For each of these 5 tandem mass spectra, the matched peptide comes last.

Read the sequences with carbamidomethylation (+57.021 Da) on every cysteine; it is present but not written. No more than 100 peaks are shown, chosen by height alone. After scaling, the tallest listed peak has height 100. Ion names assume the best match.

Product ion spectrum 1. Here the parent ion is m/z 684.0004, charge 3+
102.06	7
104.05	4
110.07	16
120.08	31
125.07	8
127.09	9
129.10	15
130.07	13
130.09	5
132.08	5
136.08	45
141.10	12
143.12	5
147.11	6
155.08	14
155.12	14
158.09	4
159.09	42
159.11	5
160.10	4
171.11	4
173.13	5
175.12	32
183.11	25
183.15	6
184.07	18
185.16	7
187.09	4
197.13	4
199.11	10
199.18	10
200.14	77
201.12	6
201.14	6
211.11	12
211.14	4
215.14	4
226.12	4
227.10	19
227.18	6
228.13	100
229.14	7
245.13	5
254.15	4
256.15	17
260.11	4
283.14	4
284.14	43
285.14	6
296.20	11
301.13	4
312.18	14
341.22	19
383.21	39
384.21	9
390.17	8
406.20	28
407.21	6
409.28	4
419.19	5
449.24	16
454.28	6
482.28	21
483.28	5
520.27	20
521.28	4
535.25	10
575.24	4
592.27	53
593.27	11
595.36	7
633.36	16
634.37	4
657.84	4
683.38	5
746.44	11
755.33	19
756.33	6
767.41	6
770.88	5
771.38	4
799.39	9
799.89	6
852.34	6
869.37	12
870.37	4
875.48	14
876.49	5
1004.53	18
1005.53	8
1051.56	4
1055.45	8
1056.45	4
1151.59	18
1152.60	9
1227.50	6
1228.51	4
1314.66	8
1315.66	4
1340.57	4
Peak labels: 175.12 y_1 +R, 406.20 y_4 +GSS, 535.25 y_5 +E, 592.27 y_6 +G, 755.33 y_7 +Y, 869.37 y_8 +N, 1055.45 y_9 +W, 1227.50 y_11 +GD, 1340.57 y_12 +I, 228.13 b_2 +NI, 158.09 y_1-17, 245.13 y_2-17, 575.24 y_6-17, 852.34 y_8-17, 211.11 b_2-17, 200.14 a_2, 383.21 internal-PWV, 482.28 internal-PWVV, 595.36 internal-PWVVI, 102.06 immonium E, 136.08 immonium Y, 159.09 immonium W, 160.10 immonium W iso1, 201.14 a_2 iso1, 229.14 b_2 iso1, 384.21 internal-PWV iso1, 407.21 y_4 iso1, 483.28 internal-PWVV iso1, 593.27 y_6 iso1, 756.33 y_7 iso1, 870.37 y_8 iso1, 1056.45 y_9 iso1, 1228.51 y_11 iso1
Top candidate: NIPWVVIGDWNYGEGSSR isolated at M+1 - confident
Protein match: Aconitate hydratase, mitochondrial (tca-3, Q7S4W0)
Residues: 658-675

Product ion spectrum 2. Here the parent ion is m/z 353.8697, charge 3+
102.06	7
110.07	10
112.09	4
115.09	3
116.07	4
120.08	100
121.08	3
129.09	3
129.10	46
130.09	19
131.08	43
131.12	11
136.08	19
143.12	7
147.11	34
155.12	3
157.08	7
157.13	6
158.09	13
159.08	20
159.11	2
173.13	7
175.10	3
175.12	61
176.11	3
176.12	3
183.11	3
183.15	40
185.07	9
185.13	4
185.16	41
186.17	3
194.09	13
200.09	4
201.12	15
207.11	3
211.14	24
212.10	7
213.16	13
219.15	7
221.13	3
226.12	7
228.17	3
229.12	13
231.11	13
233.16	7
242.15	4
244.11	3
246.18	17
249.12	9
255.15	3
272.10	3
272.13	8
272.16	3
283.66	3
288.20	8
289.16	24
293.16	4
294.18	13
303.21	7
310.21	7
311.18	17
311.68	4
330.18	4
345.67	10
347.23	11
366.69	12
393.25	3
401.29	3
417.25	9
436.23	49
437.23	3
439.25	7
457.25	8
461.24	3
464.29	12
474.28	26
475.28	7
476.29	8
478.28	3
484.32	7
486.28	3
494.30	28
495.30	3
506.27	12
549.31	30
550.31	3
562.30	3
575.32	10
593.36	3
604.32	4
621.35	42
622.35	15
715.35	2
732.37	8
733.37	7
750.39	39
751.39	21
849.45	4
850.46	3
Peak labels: 175.12 y_1 +R, 303.21 y_2 +K, 417.25 y_3 +N, 474.28 y_4 +G, 621.35 y_5 +F, 311.18 y_5^2+, 750.39 y_6 +E, 849.45 y_7 +V, 211.14 b_2 +PL, 310.21 b_3 +V, 439.25 b_4 +E, 158.09 y_1-17, 457.25 y_4-17, 604.32 y_5-17, 732.37 y_6-18, 366.69 y_6-18^2+, 183.15 a_2, 102.06 immonium E, 112.09 immonium R-17, 120.08 immonium F, 121.08 immonium F iso1, 176.12 y_1 iso1, 311.68 y_5^2+ iso1, 475.28 y_4 iso1, 622.35 y_5 iso1, 751.39 y_6 iso1, 850.46 y_7 iso1
Top candidate: PLVEFGNKR - confident
Protein match: Mannose-1-phosphate guanyltransferase (mpg-1, Q7RVR8)
Residues: 24-32

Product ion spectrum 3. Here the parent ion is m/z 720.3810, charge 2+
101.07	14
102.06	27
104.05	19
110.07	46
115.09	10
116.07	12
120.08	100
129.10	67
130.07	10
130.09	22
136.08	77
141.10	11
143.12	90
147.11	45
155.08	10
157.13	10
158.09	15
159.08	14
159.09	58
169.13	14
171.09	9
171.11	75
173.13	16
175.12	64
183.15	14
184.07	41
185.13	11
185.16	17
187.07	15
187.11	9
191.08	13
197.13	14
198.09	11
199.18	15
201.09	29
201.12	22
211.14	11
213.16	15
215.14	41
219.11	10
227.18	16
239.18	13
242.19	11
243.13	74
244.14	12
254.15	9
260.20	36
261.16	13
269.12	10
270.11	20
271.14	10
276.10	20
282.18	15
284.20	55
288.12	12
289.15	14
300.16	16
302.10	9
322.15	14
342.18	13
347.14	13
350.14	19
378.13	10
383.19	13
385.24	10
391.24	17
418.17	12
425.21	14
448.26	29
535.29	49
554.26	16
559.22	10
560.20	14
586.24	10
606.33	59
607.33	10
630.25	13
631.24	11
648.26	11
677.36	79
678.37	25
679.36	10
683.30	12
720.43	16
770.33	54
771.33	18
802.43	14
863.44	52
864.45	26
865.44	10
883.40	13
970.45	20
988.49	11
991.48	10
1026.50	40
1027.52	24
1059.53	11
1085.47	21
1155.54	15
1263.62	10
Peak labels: 147.11 y_1 +K, 260.20 y_2 +L, 391.24 y_3 +M, 448.26 y_4 +G, 535.29 y_5 +S, 606.33 y_6 +A, 677.36 y_7 +A, 863.44 y_8 +W, 1026.50 y_9 +Y, 171.11 b_2 +GL, 284.20 b_3 +L, 991.48 b_9, 129.10 y_1-18, 130.09 y_1-17, 242.19 y_2-18, 143.12 a_2, 276.10 internal-SGM, 347.14 internal-ASGM, 102.06 immonium E, 104.05 immonium M, 136.08 immonium Y, 159.09 immonium W, 607.33 y_6 iso1, 678.37 y_7 iso1, 864.45 y_8 iso1, 865.44 y_8 iso2, 1027.52 y_9 iso1
Top candidate: GLLEYWAASGMLK isolated at M+1 - confident
Protein match: Small ribosomal subunit protein mS29 (rsm23, Q7SD06)
Residues: 424-436

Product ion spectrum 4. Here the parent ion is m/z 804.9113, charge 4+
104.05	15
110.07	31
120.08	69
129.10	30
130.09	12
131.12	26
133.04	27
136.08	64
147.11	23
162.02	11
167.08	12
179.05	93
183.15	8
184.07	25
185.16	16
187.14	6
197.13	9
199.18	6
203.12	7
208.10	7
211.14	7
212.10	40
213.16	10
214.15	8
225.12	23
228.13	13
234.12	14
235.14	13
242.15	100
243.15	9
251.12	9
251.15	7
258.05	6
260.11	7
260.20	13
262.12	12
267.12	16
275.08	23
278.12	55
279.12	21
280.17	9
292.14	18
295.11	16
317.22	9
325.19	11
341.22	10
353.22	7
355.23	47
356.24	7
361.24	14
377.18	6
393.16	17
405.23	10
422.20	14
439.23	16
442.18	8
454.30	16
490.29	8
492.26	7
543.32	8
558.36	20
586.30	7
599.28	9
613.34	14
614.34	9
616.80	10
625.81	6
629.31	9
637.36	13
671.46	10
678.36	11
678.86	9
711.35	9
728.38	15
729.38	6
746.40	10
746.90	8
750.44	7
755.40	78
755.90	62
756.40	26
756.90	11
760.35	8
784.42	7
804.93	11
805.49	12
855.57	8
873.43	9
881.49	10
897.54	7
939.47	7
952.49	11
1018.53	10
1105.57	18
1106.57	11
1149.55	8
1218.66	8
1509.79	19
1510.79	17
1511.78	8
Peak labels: 147.11 y_1 +K, 260.20 y_2 +L, 361.24 y_3 +T, 490.29 y_4 +E, 637.36 y_5 +F, 750.44 y_6 +L, 881.49 y_7 +M, 1105.57 y_9 +SH, 1218.66 y_10 +L, 678.36 y_11^2+ +H, 1509.79 y_13 +PG, 755.40 y_13^2+, 242.15 b_2 +IQ, 355.23 b_3 +L, 454.30 b_4 +V, 728.38 b_6 +CN, 939.47 b_8 +PN, 129.10 y_1-18, 130.09 y_1-17, 746.40 y_13-18^2+, 225.12 b_2-17, 711.35 b_6-17, 214.15 a_2, 185.16 internal-LV-28, 197.13 internal-VP, 212.10 internal-NP, 213.16 internal-LV, 228.13 internal-NL, 234.12 internal-NF-28, 251.12 internal-FM-28, 251.15 internal-HL, 260.11 internal-VC, 262.12 internal-NF, 267.12 internal-MY-28, 275.08 internal-CN, 279.12 internal-FM, 292.14 internal-PGH, 295.11 internal-MY, 325.19 internal-PNL, 341.22 internal-QLV, 393.16 internal-NFM, 405.23 internal-PGHL, 439.23 internal-NPNL, 492.26 internal-PGHLS, 586.30 internal-PNLNF, 629.31 internal-PGHLSH, 104.05 immonium M, 110.07 immonium H, 120.08 immonium F, 133.04 immonium C(cam), 136.08 immonium Y, 243.15 b_2 iso1, 356.24 b_3 iso1, 678.86 y_11^2+ iso1, 729.38 b_6 iso1, 746.90 y_13-18^2+ iso1, 755.90 y_13^2+ iso1, 756.40 y_13^2+ iso2, 756.90 y_13^2+ iso3, 1106.57 y_9 iso1, 1510.79 y_13 iso1
Top candidate: IQLVCNPNLNFMYVPGHLSHMLFETLK isolated at M+1 - probable; or IQLVCNPNLN[Deamidated]FMYVPGHLSHMLFETLK - unlikely
The extra dalton could be deamidation or an isotope peak.
Protein match: Protein-serine/threonine kinase (stk-48, Q7SCC3)
Residues: 286-312

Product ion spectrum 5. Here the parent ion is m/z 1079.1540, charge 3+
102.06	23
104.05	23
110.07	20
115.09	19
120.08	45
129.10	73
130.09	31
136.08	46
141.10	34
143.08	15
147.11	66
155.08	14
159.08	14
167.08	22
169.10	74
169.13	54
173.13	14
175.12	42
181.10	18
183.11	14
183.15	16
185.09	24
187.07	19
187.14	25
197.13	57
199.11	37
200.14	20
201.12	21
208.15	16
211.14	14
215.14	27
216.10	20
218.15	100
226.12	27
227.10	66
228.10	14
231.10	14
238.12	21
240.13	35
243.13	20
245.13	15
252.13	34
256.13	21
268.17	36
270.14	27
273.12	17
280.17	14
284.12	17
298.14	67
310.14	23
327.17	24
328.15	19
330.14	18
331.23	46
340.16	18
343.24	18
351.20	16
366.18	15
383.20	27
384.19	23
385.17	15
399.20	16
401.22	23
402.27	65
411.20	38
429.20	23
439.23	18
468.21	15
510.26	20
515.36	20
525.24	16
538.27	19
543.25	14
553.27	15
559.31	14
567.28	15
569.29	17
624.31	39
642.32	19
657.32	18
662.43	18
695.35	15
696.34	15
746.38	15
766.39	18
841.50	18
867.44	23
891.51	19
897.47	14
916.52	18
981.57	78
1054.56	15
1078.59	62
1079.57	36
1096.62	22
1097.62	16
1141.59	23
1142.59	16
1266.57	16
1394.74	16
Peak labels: 147.11 y_1 +K, 218.15 y_2 +A, 331.23 y_3 +I, 402.27 y_4 +A, 515.36 y_5 +L, 662.43 y_6 +F, 891.51 y_8 +ND, 1054.56 y_9 +Y, 1141.59 y_10 +S, 273.12 b_4, 330.14 b_5 +G, 429.20 b_6 +V, 543.25 b_8 +GG, 642.32 b_9 +V, 129.10 y_1-18, 130.09 y_1-17, 200.14 y_2-18, 201.12 y_2-17, 411.20 b_6-18, 525.24 b_8-18, 624.31 b_9-18, 695.35 b_10-18, 766.39 b_11-18, 867.44 b_12-98, 401.22 a_6, 216.10 internal-GAS, 298.14 internal-PEA, 385.17 internal-PEAS, 102.06 immonium E, 120.08 immonium F, 136.08 immonium Y, 1142.59 y_10 iso1
Top candidate: GGASGVGGVAAT[Phospho]PEASSIN[Deamidated]GGGEESYNDFLAIAK isolated at M+1 - probable
Protein match: DUF255 domain-containing protein (NCU09980, Q7S094)
Residues: 219-252

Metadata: Taxonomy: Neurospora crassa. Digestion protease: trypsin. Data acquired on Q Exactive.